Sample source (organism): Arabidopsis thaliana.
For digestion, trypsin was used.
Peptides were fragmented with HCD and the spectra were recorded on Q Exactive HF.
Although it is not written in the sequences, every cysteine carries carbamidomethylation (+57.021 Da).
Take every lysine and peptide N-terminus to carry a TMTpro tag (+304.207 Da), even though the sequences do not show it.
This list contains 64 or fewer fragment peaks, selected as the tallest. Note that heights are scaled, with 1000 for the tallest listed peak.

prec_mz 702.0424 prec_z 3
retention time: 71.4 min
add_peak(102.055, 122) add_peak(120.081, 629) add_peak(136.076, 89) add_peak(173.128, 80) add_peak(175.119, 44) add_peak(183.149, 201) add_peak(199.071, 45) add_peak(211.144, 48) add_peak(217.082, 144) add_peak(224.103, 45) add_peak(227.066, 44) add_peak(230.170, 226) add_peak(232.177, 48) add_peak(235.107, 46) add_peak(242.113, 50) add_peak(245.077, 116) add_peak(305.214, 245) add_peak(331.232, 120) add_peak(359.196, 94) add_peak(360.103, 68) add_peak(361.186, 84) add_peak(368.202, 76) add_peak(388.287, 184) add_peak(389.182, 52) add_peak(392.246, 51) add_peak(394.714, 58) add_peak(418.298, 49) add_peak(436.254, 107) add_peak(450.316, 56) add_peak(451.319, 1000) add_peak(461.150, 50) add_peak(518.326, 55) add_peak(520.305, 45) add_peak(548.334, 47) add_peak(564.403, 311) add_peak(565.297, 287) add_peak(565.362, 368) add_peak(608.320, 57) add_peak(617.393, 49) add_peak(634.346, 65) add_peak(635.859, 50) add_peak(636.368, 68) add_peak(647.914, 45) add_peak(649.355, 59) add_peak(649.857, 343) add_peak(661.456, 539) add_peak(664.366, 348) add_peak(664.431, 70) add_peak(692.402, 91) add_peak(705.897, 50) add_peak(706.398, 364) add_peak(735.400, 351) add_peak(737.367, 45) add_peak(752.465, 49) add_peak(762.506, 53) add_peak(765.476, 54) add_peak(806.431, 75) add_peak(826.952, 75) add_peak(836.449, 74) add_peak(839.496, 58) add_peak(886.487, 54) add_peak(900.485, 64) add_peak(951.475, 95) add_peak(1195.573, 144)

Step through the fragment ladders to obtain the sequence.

The precursor at m/z 702.0424, charge 3+, has a neutral mass of 2103.105 Da.

Starting from water plus a proton (19.018), the y series reads from the C-terminus:
y1 451.319: +432.301 = K(+304.21)
y2 564.403: +113.084 = L/I
y3 661.456: +97.053 = P
y4 762.506: +101.050 = T
Subtracting the last y ion from MH+: 1341.61 = a gap of unknown composition

Here is the b series, read from the N-terminus and starting from a proton (1.007):
b1 436.254: +435.247 = M with the terminal +304.21
b2 565.297: +129.043 = E
b3 664.366: +99.069 = V
b4 735.400: +71.034 = A
b5 836.449: +101.049 = T
b6 951.475: +115.026 = D

Across the two ladders, b 951.475 to the complement of y 762.506: 391.14 = a gap of unknown composition

So far the sequence reads MEVATD(391.14 Da)TPLK, with masses in place of the unread parts. L is written for L/I.

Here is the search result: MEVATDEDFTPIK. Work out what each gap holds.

EDF weighs 391.138, for the gap of 391.14.
Its calculated mass is 2103.106 Da, and the precursor gives 2103.105.

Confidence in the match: 99%
Peaks accounted for: 102.055: Imm-E, 120.081: Imm-F, 183.149: internal PI-CO, 199.071: internal TD-H2O, 211.144: internal PI, 217.082: internal TD, 227.066: internal DE-H2O, 245.077: internal DE, 305.214: whole tag, 331.232: y3²⁺, 360.103: internal DED, 436.254: b1, 451.319: y1, 461.150: internal TDED, 564.403: y2, 565.297: b2, 636.368: a3, 661.456: y3, 664.366: b3, 735.400: b4, 762.506: y4, 836.449: b5, 951.475: b6
Probable second peptide in the scan: SQNTAEDTLSGMLK (3+, m/z 701.71): 520.305: b2, 634.346: b3, 752.465: y4, 806.431: b5, 839.496: y5